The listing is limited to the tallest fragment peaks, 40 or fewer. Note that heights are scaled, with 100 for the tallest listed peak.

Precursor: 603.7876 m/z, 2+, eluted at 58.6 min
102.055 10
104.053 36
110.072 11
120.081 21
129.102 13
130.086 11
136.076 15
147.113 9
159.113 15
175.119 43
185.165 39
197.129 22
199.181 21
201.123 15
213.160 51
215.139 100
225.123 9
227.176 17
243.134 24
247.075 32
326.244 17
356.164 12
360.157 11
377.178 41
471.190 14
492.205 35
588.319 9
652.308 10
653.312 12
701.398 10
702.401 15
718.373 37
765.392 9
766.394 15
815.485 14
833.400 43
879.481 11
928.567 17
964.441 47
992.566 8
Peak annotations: 175.119 -> y1 +R | 377.178 -> y3 +SD | 492.205 -> y4 +D | 718.373 -> y6 +II | 833.400 -> y7 +D | 964.441 -> y8 +M | 243.134 -> b2 +EI | 225.123 -> b2-H2O | 356.164 -> b3-H2O | 471.190 -> b4-H2O | 102.055 -> a1 | 215.139 -> a2 | 199.181 -> internal-II-CO | 227.176 -> internal-II | 247.075 -> internal-MD | 360.157 -> internal-IMD | 104.053 -> immonium M
Best hit: EIMDIIDSDR
ID confidence: high, 99%
Molecular formula: C49H83N13O20S; Calculated mass: 1205.5598 Da; Precursor mass error: +0.7 ppm; Explained intensity: 59%; Bonds covered: 6 of 9; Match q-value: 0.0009; Protein match: FACT complex subunit spt16 (dre4, Q8IRG6); Organism: Drosophila melanogaster

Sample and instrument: organism=Drosophila melanogaster. The digesting enzyme was trypsin. Tandem mass spectra were obtained on Q Exactive by means of HCD fragmentation.